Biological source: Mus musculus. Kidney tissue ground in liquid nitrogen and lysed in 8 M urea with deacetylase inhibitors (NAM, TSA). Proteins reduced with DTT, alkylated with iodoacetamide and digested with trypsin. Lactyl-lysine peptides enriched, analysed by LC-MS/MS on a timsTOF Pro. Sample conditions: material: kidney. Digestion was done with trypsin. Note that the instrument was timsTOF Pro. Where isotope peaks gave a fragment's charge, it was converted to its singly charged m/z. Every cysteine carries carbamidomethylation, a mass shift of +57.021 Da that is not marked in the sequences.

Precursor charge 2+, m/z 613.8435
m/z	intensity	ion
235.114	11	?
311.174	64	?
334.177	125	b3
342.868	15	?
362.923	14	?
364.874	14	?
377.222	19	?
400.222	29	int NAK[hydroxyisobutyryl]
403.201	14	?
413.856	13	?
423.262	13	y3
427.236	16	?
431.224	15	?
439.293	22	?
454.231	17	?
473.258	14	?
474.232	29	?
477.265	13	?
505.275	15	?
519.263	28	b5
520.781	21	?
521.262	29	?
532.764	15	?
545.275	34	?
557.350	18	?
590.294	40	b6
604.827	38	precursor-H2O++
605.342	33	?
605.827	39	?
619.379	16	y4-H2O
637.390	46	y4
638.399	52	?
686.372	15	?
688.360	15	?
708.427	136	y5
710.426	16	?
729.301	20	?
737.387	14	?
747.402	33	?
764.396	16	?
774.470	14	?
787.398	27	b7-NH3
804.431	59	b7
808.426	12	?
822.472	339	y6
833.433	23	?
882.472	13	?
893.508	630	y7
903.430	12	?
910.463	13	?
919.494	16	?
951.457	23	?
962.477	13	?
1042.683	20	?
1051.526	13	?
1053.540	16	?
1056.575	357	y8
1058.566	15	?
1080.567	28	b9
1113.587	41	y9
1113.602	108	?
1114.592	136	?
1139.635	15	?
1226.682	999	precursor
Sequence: LGYANAK[hydroxyisobutyryl]IYK [90%]
Calculated mass: 1225.6707 Da
Mass error: +1.4 ppm
Intensity explained: 72%
Backbone bonds with an ion: 8 of 9
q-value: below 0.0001